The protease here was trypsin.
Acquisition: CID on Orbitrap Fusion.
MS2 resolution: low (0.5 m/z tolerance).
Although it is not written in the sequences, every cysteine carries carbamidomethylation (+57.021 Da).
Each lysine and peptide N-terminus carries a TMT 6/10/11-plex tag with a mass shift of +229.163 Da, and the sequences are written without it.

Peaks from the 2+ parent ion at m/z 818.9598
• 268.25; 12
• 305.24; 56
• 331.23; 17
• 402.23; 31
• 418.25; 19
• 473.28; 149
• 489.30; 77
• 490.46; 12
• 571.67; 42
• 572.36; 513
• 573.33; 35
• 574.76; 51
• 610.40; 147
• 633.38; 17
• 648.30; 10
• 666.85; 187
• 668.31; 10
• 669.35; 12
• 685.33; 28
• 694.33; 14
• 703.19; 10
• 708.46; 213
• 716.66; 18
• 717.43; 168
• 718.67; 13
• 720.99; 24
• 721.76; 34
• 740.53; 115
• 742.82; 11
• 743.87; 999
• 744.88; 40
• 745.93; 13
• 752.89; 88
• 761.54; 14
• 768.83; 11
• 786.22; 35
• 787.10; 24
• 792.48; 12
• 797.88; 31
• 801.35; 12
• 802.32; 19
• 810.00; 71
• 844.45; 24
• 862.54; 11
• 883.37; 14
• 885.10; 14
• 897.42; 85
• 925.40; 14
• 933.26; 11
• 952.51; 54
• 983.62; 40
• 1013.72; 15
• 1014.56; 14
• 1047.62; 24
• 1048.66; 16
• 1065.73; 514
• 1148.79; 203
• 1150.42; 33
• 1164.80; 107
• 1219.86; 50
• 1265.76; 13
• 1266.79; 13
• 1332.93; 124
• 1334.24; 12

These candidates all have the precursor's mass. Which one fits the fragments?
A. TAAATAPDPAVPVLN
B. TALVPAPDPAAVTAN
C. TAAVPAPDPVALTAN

Option: C; peptide: TAAVPAPDPVALTAN. Matches (b and y ions) = 5 for A, 4 for B and 17 for C.

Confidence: confident, 99%
Assignments: y3 (305.24), y5 (489.30), y7 (685.33), y9 (897.42), y11 (1065.73), y12 (1164.80), b2 (402.23), b3 (473.28), b4 (572.36), b6 (740.53), b8 (952.51), b10 (1148.79), b11 (1219.86), b12 (1332.93), y11-H2O (1047.62), parent-H2O++ (810.00), y5 isotope (490.46), b4 isotope (573.33)